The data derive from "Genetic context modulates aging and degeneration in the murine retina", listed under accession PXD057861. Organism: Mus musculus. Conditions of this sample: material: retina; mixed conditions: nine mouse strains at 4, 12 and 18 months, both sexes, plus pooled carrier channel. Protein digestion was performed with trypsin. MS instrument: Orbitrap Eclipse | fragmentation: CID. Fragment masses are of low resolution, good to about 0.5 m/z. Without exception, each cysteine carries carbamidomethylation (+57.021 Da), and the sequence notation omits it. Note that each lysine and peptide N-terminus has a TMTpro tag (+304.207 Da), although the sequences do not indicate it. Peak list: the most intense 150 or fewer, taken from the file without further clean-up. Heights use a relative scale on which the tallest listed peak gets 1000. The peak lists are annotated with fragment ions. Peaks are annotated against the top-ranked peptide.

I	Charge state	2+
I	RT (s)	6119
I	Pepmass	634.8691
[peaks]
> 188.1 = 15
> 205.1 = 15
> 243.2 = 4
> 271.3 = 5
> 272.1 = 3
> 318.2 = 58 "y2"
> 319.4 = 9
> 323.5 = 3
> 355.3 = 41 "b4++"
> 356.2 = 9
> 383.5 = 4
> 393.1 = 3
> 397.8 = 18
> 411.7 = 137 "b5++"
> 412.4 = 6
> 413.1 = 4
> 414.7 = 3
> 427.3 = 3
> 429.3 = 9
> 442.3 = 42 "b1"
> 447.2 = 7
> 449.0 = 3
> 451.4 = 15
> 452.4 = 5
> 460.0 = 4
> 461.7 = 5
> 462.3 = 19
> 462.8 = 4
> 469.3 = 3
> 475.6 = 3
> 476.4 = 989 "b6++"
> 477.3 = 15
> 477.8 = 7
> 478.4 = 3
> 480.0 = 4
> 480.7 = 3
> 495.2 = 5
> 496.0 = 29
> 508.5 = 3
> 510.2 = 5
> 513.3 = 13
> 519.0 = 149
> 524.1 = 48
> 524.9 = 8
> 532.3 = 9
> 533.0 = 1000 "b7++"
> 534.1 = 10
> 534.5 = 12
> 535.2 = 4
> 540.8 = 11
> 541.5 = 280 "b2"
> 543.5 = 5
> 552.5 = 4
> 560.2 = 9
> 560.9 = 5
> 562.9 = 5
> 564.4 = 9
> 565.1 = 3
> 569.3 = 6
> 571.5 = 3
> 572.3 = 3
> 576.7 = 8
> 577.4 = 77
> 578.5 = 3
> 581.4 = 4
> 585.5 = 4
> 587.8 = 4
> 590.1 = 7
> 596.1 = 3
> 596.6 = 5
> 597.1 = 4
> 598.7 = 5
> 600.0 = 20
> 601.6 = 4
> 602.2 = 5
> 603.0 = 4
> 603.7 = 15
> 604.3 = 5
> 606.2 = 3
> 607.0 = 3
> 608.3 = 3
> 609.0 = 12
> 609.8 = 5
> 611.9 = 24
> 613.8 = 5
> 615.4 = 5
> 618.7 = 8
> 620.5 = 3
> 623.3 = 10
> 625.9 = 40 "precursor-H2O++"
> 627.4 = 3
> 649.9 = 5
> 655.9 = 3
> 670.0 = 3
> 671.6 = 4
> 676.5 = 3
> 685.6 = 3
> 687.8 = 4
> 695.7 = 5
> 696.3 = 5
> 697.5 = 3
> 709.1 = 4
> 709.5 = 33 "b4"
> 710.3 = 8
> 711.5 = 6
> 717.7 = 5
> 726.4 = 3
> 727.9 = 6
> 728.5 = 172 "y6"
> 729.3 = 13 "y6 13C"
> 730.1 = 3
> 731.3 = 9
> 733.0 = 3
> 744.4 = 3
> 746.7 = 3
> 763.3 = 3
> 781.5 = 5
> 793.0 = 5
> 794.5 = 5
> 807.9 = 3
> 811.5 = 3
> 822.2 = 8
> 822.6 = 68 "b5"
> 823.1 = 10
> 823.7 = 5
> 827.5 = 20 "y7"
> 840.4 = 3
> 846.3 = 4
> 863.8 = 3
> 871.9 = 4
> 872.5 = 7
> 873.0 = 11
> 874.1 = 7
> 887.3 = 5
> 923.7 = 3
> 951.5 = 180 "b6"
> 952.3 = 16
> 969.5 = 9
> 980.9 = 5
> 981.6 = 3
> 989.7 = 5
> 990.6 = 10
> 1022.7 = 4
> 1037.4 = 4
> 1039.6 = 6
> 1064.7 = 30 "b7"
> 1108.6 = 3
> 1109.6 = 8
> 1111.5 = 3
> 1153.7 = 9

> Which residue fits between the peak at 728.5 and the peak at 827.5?
gap=99.0; residue=valine (V); residue mass=99.1

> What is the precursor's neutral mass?
It is 1267.724 Da, since (m/z − 1.00728) × 2 gives that value.

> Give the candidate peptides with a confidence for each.
1) HVPALELW (prob. 0.99)

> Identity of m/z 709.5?
Peak at m/z 709.5, assigned b4: the first 4 residues (HVPA), charge 1+.